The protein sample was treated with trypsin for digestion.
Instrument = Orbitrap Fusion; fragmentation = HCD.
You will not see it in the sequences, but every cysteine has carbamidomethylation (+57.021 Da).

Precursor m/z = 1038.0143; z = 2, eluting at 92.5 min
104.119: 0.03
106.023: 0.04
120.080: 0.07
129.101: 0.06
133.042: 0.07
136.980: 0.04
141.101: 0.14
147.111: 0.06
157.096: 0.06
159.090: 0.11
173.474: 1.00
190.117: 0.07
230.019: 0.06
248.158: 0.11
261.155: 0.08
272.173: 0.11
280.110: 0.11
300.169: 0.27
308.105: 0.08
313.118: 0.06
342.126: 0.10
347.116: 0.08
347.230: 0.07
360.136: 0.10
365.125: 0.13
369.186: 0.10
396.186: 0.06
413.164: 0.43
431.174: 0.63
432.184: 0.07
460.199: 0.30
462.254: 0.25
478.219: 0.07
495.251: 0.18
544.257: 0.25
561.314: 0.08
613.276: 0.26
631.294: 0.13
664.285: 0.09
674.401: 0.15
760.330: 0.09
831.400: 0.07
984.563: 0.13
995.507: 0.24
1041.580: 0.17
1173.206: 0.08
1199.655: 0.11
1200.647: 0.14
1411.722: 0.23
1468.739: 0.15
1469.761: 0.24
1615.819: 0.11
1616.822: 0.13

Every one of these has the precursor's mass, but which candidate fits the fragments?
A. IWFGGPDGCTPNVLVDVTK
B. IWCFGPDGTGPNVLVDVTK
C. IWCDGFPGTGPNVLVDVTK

The peptide is IWCFGPDGTGPNVLVDVTK (B). Matched b and y fragment ions: 8 for A, 15 for B and 12 for C.

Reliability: almost certain, 99%
Marked peaks: {"147.111": "y1", "248.158": "y2", "347.230": "y3", "462.254": "y4", "561.314": "y5", "674.401": "y6", "984.563": "y9", "1041.580": "y10", "1199.655": "y12", "1411.722": "y14", "1468.739": "y15", "1615.819": "y16", "300.169": "b2", "460.199": "b3", "664.285": "b5", "129.101": "y1-H2O", "272.173": "a2", "365.125": "int(CFG)", "120.080": "immonium F", "133.042": "immonium C(cam)", "159.090": "immonium W", "1616.822": "y16 13C"}